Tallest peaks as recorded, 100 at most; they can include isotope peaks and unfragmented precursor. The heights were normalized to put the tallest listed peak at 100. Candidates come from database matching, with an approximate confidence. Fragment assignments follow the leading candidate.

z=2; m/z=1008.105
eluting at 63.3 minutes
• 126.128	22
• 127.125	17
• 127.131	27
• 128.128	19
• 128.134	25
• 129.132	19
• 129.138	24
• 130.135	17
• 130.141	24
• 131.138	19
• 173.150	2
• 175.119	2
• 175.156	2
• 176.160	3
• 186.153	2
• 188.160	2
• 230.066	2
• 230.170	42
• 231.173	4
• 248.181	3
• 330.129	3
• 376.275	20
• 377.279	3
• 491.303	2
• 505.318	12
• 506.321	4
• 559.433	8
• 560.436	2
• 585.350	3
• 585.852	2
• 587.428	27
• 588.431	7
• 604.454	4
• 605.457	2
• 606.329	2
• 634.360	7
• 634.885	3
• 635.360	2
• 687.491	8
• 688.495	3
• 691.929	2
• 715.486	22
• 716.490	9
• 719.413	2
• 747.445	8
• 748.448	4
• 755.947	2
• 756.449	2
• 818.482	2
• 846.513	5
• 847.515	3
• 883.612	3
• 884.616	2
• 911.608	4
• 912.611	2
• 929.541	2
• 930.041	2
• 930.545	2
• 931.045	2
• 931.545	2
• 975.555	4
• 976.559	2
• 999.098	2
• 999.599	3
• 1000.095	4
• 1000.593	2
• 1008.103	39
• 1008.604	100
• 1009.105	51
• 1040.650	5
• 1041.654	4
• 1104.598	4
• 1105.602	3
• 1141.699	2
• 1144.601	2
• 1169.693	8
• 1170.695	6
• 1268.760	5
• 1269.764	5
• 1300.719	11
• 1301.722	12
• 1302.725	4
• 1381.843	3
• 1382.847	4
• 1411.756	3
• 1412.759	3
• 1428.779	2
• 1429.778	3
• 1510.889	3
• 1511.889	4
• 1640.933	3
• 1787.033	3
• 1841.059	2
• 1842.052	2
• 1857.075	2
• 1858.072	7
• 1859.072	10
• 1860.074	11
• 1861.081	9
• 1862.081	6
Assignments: 376.275 y1 +K(+229.16) | 505.318 y2 +E | 634.360 y3 +E | 747.445 y4 +L | 846.513 y5 +V | 975.555 y6 +E | 1104.598 y7 +E | 1300.719 y9 +PV | 1428.779 y10 +Q | 587.428 b1 +(+229.16)-K(+229.16) | 715.486 b2 +Q | 911.608 b4 +PV | 1040.650 b5 +E | 1169.693 b6 +E | 585.350 b6++ | 1268.760 b7 +V | 634.885 b7++ | 1381.843 b8 +L | 1510.889 b9 +E | 755.947 b9++ | 1411.756 y10-NH3 | 559.433 a1 | 687.491 a2 | 883.612 a4 | 1141.699 a6 | 999.098 parent-H2O++ | 1008.103 parent++ | 230.170 tag ion | 126.128 reporter ion | 127.125 reporter ion | 127.131 reporter ion | 128.128 reporter ion | 128.134 reporter ion | 129.132 reporter ion | 129.138 reporter ion | 130.135 reporter ion | 130.141 reporter ion | 131.138 reporter ion | 231.173 tag ion isotope | 377.279 y1 isotope | 506.321 y2 isotope | 560.436 a1 isotope | 585.852 b6++ isotope | 588.431 b1 isotope | 635.360 y3 isotope | 688.495 a2 isotope | 716.490 b2 isotope | 748.448 y4 isotope | 756.449 b9++ isotope | 847.515 y5 isotope | 884.616 a4 isotope | 912.611 b4 isotope | 976.559 y6 isotope | 999.599 parent-H2O++ isotope | 1000.095 parent-H2O++ 2nd isotope | 1000.593 parent-H2O++ 3rd isotope | 1041.654 b5 isotope | 1105.602 y7 isotope | 1170.695 b6 isotope | 1269.764 b7 isotope | 1301.722 y9 isotope | 1302.725 y9 2nd isotope | 1382.847 b8 isotope | 1412.759 y10-NH3 isotope | 1511.889 b9 isotope
Candidate peptides: {"(+229.16)-K(+229.16)QPVEEVLEEK(+229.16)": "99%"}
Calculated monoisotopic mass: 2014.1919 Da
Share of listed intensity explained: 69%
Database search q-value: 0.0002
From protein: Titin (sls, Q9I7U4)
Organism: Drosophila melanogaster

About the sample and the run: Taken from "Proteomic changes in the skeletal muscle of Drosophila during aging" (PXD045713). Sample organism: Drosophila melanogaster. Sample details: run type: fraction series; strain: w1118; material: thorax (skeletal muscle), male; mixed conditions: age 1 week and 8 weeks; fraction: 13. The protein sample was treated with trypsin for digestion. MS2 spectra: HCD, acquired on Orbitrap Fusion.